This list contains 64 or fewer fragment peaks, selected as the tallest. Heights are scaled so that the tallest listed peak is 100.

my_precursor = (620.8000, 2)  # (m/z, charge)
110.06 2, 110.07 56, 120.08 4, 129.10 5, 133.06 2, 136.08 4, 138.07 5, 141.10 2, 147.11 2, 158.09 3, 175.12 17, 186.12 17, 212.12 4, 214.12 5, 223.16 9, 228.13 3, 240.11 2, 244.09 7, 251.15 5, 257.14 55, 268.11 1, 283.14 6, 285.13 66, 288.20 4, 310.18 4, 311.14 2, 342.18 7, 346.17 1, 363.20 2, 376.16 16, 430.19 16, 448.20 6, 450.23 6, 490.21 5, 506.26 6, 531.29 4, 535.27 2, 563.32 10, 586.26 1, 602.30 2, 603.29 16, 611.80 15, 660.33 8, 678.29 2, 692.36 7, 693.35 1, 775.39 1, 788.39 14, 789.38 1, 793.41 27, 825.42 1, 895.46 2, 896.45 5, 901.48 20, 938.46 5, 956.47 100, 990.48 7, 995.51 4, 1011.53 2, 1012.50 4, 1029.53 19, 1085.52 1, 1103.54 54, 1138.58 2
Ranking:
#1 HFYTELSSTR	0.99
Mods: none
Theoretical neutral mass: 1239.5884 Da
Precursor error: -2.4 ppm
Neutral mass: 1239.585 Da
Residues the ladder does not order: S8-T9
Ions assigned:
mz,ion
956.47,y8
285.13,b2
110.07,immonium H
257.14,a2
1103.54,y9
793.41,y7
175.12,y1
430.19,b3-H2O
611.80,precursor-H2O 2+
563.32,y5
692.36,y6
448.20,b3
283.14,int FY-CO
450.23,y4
938.46,y8-H2O
136.08,immonium Y
120.08,immonium F
158.09,y1-NH3
311.14,int FY
678.29,b5
363.20,y3
1085.52,y9-H2O
346.17,y3-NH3
775.39,y7-H2O

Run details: Sample organism: Homo sapiens. Fragmentation: HCD.